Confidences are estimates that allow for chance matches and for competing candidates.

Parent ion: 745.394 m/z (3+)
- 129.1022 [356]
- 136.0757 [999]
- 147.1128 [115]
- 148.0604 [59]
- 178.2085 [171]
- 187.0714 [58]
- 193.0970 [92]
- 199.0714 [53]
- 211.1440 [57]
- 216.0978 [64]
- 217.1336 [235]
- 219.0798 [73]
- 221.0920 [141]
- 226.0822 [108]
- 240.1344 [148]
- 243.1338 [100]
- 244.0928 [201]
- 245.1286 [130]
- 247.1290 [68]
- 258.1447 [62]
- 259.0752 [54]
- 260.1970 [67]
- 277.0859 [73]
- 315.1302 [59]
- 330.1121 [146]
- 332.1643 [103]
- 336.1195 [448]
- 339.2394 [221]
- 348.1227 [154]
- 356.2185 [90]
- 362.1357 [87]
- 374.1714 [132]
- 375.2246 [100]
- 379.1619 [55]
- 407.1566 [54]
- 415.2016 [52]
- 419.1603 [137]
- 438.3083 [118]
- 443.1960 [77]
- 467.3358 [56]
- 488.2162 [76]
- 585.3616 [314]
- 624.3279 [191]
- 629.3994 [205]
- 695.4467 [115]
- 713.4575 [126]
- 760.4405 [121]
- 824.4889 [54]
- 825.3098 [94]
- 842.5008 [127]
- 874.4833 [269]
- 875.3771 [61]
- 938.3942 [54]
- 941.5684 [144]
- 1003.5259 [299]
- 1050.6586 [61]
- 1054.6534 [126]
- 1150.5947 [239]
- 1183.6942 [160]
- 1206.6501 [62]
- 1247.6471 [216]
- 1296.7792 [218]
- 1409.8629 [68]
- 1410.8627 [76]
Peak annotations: imm(Y) 136.0757; b3 336.1195; y5 585.3616; int(KPL) 339.2394; y11 1296.7792; int(GDA) 244.0928; y10 1183.6942; int(AEM[Oxidation]) 348.1227; int(AEM[Oxidation]-H2O) 330.1121; y8 941.5684; b2 221.0920; int(AAEM[Oxidation]) 419.1603; y7 842.5008; y9 1054.6534; y6 713.4575; int(PLKV) 438.3083; y6-H2O 695.4467; int(M[Oxidation]AI) 332.1643; y3 375.2246; b8 825.3098; a2 193.0970; int(ILE) 356.2185; y12 M+1 1410.8627; y2 247.1290; y12 1409.8629; y1 148.0604; int(GDAA) 315.1302; int(KPLK) 467.3358; a4 379.1619; y7-H2O 824.4889; b9 938.3942; b4 407.1566
Peptide: YGDAAEM[Oxidation]AILELVEKPLKVE
Conf.: secure, 99%
Chemical formula: C100H164N22O33S; Monoisotopic mass: 2233.1552 Da; Share of listed intensity explained: 55%; Bonds covered: 14 of 19; Stretches of unproven order: Y1-G2, A5-A8, P16-L17

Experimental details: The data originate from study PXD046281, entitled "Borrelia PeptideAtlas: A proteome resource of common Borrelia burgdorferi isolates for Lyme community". The sample material stems from Borreliella burgdorferi.